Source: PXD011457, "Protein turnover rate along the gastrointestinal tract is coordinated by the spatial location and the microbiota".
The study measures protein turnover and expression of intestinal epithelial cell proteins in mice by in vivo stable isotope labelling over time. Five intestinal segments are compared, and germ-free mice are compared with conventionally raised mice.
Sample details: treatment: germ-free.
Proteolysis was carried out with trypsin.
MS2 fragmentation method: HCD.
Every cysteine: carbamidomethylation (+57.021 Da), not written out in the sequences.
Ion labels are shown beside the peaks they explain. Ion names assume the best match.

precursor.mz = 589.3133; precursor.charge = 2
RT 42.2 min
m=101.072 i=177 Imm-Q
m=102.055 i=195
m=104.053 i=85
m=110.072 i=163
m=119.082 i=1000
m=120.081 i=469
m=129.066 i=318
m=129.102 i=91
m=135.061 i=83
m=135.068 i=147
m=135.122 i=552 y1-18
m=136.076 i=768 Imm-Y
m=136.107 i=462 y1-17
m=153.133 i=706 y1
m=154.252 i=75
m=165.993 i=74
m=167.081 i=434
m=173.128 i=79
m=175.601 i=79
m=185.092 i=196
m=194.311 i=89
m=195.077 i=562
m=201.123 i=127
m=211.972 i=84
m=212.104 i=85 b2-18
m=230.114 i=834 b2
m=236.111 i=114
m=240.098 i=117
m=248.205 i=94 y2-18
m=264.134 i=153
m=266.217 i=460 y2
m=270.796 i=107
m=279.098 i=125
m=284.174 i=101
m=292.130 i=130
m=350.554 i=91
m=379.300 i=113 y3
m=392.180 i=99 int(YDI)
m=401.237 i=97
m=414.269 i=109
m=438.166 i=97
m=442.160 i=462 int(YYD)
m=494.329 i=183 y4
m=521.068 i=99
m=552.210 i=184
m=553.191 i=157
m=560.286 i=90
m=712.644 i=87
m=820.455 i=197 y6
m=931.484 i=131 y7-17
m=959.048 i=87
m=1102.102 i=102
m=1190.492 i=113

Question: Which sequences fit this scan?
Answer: {"TQQYYDILK(+6)": "99%"}

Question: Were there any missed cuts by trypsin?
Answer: Zero missed sites.